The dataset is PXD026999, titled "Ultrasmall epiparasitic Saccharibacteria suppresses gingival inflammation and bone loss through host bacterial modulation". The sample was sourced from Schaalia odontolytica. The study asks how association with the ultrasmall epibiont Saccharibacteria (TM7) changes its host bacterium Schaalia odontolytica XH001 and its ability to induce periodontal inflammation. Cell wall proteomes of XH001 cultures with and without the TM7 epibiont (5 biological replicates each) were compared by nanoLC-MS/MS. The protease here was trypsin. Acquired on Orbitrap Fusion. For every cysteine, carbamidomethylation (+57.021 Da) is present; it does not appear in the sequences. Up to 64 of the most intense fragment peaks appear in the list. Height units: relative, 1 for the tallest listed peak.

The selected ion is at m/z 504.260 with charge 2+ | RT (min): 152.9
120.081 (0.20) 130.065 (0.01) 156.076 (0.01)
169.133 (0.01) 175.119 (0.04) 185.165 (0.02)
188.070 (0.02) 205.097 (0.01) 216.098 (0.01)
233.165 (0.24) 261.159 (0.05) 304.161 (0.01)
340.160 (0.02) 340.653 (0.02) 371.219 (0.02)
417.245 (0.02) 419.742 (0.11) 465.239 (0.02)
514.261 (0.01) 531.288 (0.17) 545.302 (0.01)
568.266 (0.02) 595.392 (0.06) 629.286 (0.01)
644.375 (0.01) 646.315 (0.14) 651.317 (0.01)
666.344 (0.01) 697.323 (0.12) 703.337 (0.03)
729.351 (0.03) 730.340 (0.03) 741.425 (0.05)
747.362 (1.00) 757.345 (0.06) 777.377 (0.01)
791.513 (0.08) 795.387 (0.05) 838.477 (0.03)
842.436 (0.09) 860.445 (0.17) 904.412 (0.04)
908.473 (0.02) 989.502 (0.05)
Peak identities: 747.362: y6 | 233.165: a2 | 120.081: F immonium | 531.288: y4 | 860.445: y7 | 646.315: y5 | 842.436: y7-H2O | 261.159: b2 | 175.119: y1 | 730.340: y6-NH3 | 729.351: y6-H2O | 417.245: y3 | 304.161: y2 | 514.261: y4-NH3 | 629.286: y5-NH3
Plausible peptides:
* FLTDNLER | very high, 99%
Calculated mass: 1006.5084 Da
Matched intensity: 70%
Bonds covered: 7 of 7
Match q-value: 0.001
Protein match: Small ribosomal subunit protein uS3 (rpsC, A0A2I1I1Q6)
Taxon: Schaalia odontolytica
Stretches of unproven order: none